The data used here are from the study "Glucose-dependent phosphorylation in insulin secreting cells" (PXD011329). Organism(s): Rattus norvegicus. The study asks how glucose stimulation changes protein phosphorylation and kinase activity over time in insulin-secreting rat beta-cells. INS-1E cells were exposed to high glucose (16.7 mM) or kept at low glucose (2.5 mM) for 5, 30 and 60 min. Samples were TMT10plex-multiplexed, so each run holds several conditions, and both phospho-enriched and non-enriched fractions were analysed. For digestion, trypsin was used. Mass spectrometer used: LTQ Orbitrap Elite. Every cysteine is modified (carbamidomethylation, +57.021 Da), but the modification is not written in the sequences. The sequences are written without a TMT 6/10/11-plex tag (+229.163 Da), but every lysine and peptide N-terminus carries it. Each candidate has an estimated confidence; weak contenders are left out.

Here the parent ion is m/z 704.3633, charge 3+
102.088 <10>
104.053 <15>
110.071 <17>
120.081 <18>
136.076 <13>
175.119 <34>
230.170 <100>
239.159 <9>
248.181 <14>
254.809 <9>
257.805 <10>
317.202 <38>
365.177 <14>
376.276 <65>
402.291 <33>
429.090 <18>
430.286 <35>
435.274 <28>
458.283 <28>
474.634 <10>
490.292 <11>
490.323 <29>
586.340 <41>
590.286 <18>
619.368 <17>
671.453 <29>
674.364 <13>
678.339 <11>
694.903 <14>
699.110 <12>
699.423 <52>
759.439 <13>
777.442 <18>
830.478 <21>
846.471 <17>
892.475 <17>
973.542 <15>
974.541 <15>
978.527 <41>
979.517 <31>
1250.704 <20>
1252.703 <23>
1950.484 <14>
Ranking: {"IDQLM[+15.9949]IEMDGTENK": "55%", "IDQLMIEM[+15.9949]DGTENK": "45%"}
Measured neutral mass: 2110.068 Da
Peak assignments, taking the likeliest candidate:
ion	m/z
y1	376.28
y2	490.32
y3	619.37
y5	777.44
y6	892.48
y13³⁺	590.29
b2	458.28
b3	586.34
b4	699.42
b5	846.47
y5-H2O	759.44
a2	430.29
imm M	104.05
tag ion	230.17